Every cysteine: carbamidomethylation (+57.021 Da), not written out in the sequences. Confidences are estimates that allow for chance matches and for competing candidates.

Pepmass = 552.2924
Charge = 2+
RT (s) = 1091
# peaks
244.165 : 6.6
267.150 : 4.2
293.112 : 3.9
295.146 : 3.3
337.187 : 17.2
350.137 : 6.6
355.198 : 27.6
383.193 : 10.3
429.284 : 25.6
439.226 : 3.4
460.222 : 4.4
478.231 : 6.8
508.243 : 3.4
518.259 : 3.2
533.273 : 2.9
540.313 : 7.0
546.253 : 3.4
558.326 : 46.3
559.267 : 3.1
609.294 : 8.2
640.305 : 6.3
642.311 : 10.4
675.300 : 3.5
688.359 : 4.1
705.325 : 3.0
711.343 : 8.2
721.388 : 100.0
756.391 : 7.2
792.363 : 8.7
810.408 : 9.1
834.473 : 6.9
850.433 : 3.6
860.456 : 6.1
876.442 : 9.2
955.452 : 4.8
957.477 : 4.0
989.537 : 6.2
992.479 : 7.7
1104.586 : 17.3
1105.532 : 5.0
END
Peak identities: y6 721.388; y5 558.326; a4 355.198; y4 429.284; b4 383.193; y5-H2O 540.313; y7 834.473; int YEGK 478.231; y2 244.165; int YEG 350.137; b9 957.477; int YE 293.112; b6 675.300; b5 546.253; a5 518.259
First choice: (pyro)-QGTIYEGKPK 95%
Molecular formula: C50H78N12O16
Theoretical neutral mass: 1102.5659 Da
Error: +4.0 ppm
Explained intensity: 61%
Backbone bonds with an ion: 6 of 9

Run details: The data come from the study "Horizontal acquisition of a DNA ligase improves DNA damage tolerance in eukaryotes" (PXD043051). Biological source: Adineta vaga. Conditions of this sample: material: whole animal soluble protein extract. The protease here was trypsin. MS used: timsTOF Pro.